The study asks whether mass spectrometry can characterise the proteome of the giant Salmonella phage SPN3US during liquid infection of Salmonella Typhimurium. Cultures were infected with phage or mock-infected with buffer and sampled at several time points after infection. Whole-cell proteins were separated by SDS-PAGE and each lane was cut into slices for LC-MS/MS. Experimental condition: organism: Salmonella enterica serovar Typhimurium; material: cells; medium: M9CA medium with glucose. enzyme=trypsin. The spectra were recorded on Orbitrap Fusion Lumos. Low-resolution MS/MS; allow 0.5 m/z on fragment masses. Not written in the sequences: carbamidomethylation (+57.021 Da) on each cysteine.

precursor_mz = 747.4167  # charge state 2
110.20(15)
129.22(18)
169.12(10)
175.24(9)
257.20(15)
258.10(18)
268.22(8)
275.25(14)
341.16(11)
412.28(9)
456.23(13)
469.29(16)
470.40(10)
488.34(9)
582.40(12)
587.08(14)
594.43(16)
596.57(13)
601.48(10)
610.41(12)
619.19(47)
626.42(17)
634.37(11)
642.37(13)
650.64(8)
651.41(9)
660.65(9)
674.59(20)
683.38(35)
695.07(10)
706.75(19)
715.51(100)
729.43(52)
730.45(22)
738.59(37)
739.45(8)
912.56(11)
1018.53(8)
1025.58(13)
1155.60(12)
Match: LEGRPVM[Oxidation]IIGHQK - 0.99
Mods: oxidation on M7
Chemical formula: C65H112N20O18S
Calculated monoisotopic mass: 1492.8184 Da
Precursor neutral mass: 1492.819 Da
Order not fixed by the main ion series: L1-E2, G3-R4, P5-I8
Peak annotations:
110.20(15) imm(H)
129.22(18) n/a
169.12(10) n/a
175.24(9) n/a
257.20(15) y2-18
258.10(18) y2-17
268.22(8) n/a
275.25(14) y2
341.16(11) n/a
412.28(9) y3
456.23(13) b4
469.29(16) y4
470.40(10) n/a
488.34(9) n/a
582.40(12) y5
587.08(14) n/a
594.43(16) n/a
596.57(13) n/a
601.48(10) n/a
610.41(12) b11^2
619.19(47) n/a
626.42(17) y11^2
634.37(11) b6-18
642.37(13) n/a
650.64(8) n/a
651.41(9) n/a
660.65(9) n/a
674.59(20) b12^2
683.38(35) n/a
695.07(10) n/a
706.75(19) n/a
715.51(100) n/a
729.43(52) n/a
730.45(22) n/a
738.59(37) prec-18^2
739.45(8) n/a
912.56(11) b8
1018.53(8) n/a
1025.58(13) b9
1155.60(12) n/a